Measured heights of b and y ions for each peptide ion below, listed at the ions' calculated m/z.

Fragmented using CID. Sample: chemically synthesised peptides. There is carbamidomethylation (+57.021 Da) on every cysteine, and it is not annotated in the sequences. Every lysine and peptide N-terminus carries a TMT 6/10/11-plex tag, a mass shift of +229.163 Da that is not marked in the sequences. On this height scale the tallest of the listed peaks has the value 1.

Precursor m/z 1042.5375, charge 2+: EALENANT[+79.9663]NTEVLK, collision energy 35
359.213(0.190) b1 / 376.276(0.780) y1 / 430.250(0.320) b2 / 489.360(0.300) y2 / 543.334(0.270) b3
557.291(0.020) y7(2+) / 588.428(0.400) y3 / 614.313(0.040) y8(2+) / 672.377(0.670) b4 / 717.471(0.210) y4
786.419(0.440) b5 / 818.518(0.230) y5 / 827.916(0.090) y12(2+) / 857.457(0.330) b6 / 863.435(0.130) y13(2+)
932.561(1.000) y6 / 971.500(0.710) b7 / 1113.575(0.150) y7 / 1152.514(0.050) b8 / 1227.618(0.050) y8
1266.557(0.100) b9 / 1298.656(0.140) y9 / 1367.604(0.050) b10 / 1412.698(0.280) y10 / 1496.647(0.160) b11
1541.741(0.040) y11 / 1595.715(0.180) b12 / 1654.825(0.070) y12 / 1708.799(0.510) b13 / 1725.862(0.090) y13

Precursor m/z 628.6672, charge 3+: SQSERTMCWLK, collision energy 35
317.202(0.105) b1 / 376.276(1.000) y1 / 409.222(0.316) b5(2+) / 418.239(0.105) y4(2+) / 445.261(0.211) b2
459.746(0.105) b6(2+) / 489.360(1.000) y2 / 525.266(0.053) b7(2+) / 532.293(0.158) b3 / 605.281(0.316) b8(2+)
612.333(0.790) y7(2+) / 661.335(0.368) b4 / 675.439(0.684) y3 / 676.854(0.105) y8(2+) / 698.321(0.474) b9(2+)
720.370(0.211) y9(2+) / 754.863(0.526) b10(2+) / 784.400(0.316) y10(2+) / 817.437(0.053) b5 / 835.470(0.368) y4
966.510(0.158) y5 / 1049.525(0.105) b7 / 1067.558(0.158) y6

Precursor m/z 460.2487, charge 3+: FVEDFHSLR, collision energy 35
175.119(0.040) y1 / 256.651(0.280) y4(2+) / 288.203(0.040) y2 / 330.185(1.000) y5(2+) / 375.235(0.440) y3
377.239(0.030) b1 / 387.698(0.120) y6(2+) / 452.220(0.020) y7(2+) / 476.307(0.050) b2 / 502.756(0.100) b6(2+)
512.294(0.180) y4 / 546.272(0.030) b7(2+) / 602.814(0.010) b8(2+) / 605.350(0.080) b3 / 659.362(0.020) y5
720.377(0.650) b4 / 774.389(0.020) y6 / 867.445(0.110) b5

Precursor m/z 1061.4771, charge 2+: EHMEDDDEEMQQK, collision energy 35
359.213(0.150) b1 / 376.276(0.170) y1 / 496.272(0.260) b2 / 504.334(0.160) y2 / 615.743(0.060) b8(2+)
626.290(0.030) y8(2+) / 627.312(0.240) b3 / 632.393(0.170) y3 / 680.264(0.030) b9(2+) / 756.355(0.330) b4
763.433(0.370) y4 / 871.382(0.950) b5 / 873.843(0.070) b12(2+) / 882.374(0.430) y12(2+) / 892.476(0.290) y5
986.409(0.990) b6 / 1021.519(0.940) y6 / 1101.436(0.940) b7 / 1136.546(0.840) y7 / 1230.478(0.200) b8
1251.572(1.000) y8 / 1359.521(0.380) b9 / 1366.599(0.390) y9 / 1490.561(0.200) b10 / 1495.642(0.340) y10
1618.620(0.130) b11 / 1626.682(0.250) y11 / 1746.678(0.230) b12 / 1763.741(0.240) y12

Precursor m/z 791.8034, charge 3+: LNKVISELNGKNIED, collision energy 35
343.254(0.115) b1 / 376.171(0.033) y3 / 407.781(0.246) b3(2+) / 457.297(0.476) b2 / 490.214(0.016) y4
513.857(0.443) b5(2+) / 557.373(0.213) b6(2+) / 566.314(0.049) y8(2+) / 621.895(1.000) b7(2+) / 630.835(0.082) y9(2+)
674.351(0.066) y10(2+) / 678.437(0.377) b8(2+) / 730.893(0.049) y11(2+) / 735.458(0.721) b9(2+) / 763.969(0.557) b10(2+)
780.428(0.197) y12(2+) / 814.555(0.082) b3 / 847.472(0.082) y5 / 904.494(0.311) y6 / 913.624(0.098) b4
942.598(0.098) b11(2+) / 959.057(0.049) y13(2+) / 999.619(0.115) b12(2+) / 1016.078(0.230) y14(2+) / 1018.537(0.328) y7
1026.708(0.098) b5 / 1056.161(0.066) b13(2+) / 1113.740(0.066) b6 / 1131.621(0.180) y8 / 1242.782(0.066) b7
1260.663(0.066) y9 / 1347.695(0.197) y10 / 1355.866(0.049) b8 / 1460.779(0.082) y11 / 1469.909(0.016) b9
1559.848(0.016) y12

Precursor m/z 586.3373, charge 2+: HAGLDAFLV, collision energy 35
231.170(0.030) y2 / 362.203(0.040) b5(2+) / 397.722(0.300) b6(2+) / 471.256(1.000) b7(2+) / 527.798(0.820) b8(2+)
564.303(0.050) y5 / 608.372(0.020) b4 / 723.399(0.030) b5 / 794.436(0.070) b6 / 941.504(0.140) b7

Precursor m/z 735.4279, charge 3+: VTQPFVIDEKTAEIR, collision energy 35
288.203(0.220) y2 / 329.239(0.060) b1 / 417.246(0.010) y3 / 430.286(0.040) b2 / 473.798(0.070) y6(2+)
488.283(0.010) y4 / 538.319(0.430) y7(2+) / 558.345(0.220) b3 / 589.330(0.030) y5 / 595.833(0.030) y8(2+)
652.375(0.040) y9(2+) / 701.909(0.020) y10(2+) / 775.443(0.020) y11(2+) / 802.466(0.060) b5 / 808.477(0.090) b10(2+)
823.969(0.290) y12(2+) / 859.000(0.080) b11(2+) / 887.999(0.010) y13(2+) / 894.519(0.120) b12(2+) / 901.534(0.080) b6
938.523(0.270) y14(2+) / 946.588(0.050) y6 / 959.040(1.000) b13(2+) / 1014.619(0.060) b7 / 1015.582(0.240) b14(2+)
1075.631(0.040) y7 / 1129.646(0.170) b8 / 1190.658(0.040) y8 / 1258.688(0.030) b9 / 1303.742(0.030) y9
1402.810(0.010) y10 / 1646.932(0.020) y12

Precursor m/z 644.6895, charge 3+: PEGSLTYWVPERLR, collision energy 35
222.656(0.134) y3(2+) / 288.203(0.060) y2 / 327.223(0.060) b1 / 335.703(0.254) y5(2+) / 385.238(0.090) y6(2+)
444.304(0.090) y3 / 456.266(0.149) b2 / 478.277(0.119) y7(2+) / 513.287(0.090) b3 / 559.809(0.075) y8(2+)
573.347(0.075) y4 / 600.319(0.224) b4 / 610.333(1.000) y9(2+) / 666.875(0.030) y10(2+) / 670.399(0.806) y5
710.391(0.045) y11(2+) / 713.403(0.149) b5 / 738.902(0.448) y12(2+) / 769.468(0.134) y6 / 803.423(0.060) y13(2+)
814.451(0.284) b6 / 822.933(0.358) b12(2+) / 879.475(0.537) b13(2+) / 955.547(0.075) y7 / 977.514(0.537) b7
1118.611(0.015) y8 / 1163.593(0.164) b8 / 1262.662(0.119) b9 / 1488.757(0.075) b11

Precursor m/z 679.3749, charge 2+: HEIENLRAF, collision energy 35
237.123(0.020) y2 / 253.658(0.020) y4(2+) / 367.229(0.270) b1 / 369.703(0.030) b4(2+) / 393.224(0.060) y3
426.724(0.250) b5(2+) / 483.266(0.120) b6(2+) / 496.272(0.410) b2 / 506.309(0.080) y4 / 561.317(1.000) b7(2+)
596.835(0.440) b8(2+) / 609.356(0.290) b3 / 620.352(0.360) y5 / 738.398(0.350) b4 / 749.394(0.170) y6
852.441(0.240) b5 / 862.478(0.480) y7 / 965.525(0.140) b6 / 991.521(0.420) y8

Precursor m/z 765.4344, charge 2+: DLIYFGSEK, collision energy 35
345.197(0.520) b1 / 376.276(0.230) y1 / 458.281(0.630) b2 / 505.318(0.080) y2 / 571.365(0.720) b3
592.350(0.130) y3 / 593.339(0.030) y8(2+) / 649.372(0.540) y4 / 734.429(0.470) b4 / 796.440(0.570) y5
881.497(0.260) b5 / 938.518(0.090) b6 / 959.504(1.000) y6 / 1025.551(0.060) b7 / 1072.588(0.290) y7
1154.593(0.110) b8 / 1185.672(0.200) y8

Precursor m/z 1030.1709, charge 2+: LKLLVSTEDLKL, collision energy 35
343.254(0.040) b1 / 489.360(0.220) y2 / 556.894(0.020) b6(2+) / 602.444(0.880) y3 / 671.939(0.020) b8(2+)
700.512(0.390) b2 / 717.471(0.190) y4 / 729.453(0.170) b9(2+) / 785.995(0.120) b10(2+) / 813.596(0.360) b3
846.513(0.080) y5 / 859.047(0.240) y11(2+) / 926.680(0.740) b4 / 947.561(0.120) y6 / 964.624(0.810) b11(2+)
1034.593(0.090) y7 / 1112.781(0.100) b6 / 1133.661(0.280) y8 / 1213.828(0.040) b7 / 1246.746(0.210) y9
1342.871(0.160) b8 / 1359.830(0.200) y10 / 1457.898(1.000) b9 / 1570.982(0.130) b10 / 1717.088(0.070) y11

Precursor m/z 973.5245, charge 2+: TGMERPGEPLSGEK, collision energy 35
331.218(0.030) b1 / 376.276(0.240) y1 / 388.239(0.040) b2 / 505.318(0.050) y2 / 519.280(0.080) b3
544.274(0.030) b8(2+) / 562.340(0.130) y3 / 648.322(0.210) b4 / 649.372(0.510) y4 / 692.858(0.020) b11(2+)
714.388(0.030) y11(2+) / 721.369(0.030) b12(2+) / 762.456(0.350) y5 / 779.908(0.020) y12(2+) / 785.890(0.130) b13(2+)
804.424(0.290) b5 / 808.419(0.110) y13(2+) / 859.509(1.000) y6 / 901.476(0.020) b6 / 958.498(0.120) b7
988.551(0.030) y7 / 1045.573(0.070) y8 / 1087.540(0.750) b8 / 1142.625(0.570) y9 / 1184.593(0.010) b9
1297.677(0.070) b10 / 1298.727(0.180) y10 / 1384.709(0.050) b11 / 1427.769(0.020) y11 / 1441.731(0.040) b12
1558.810(0.020) y12 / 1570.773(0.210) b13 / 1615.831(0.070) y13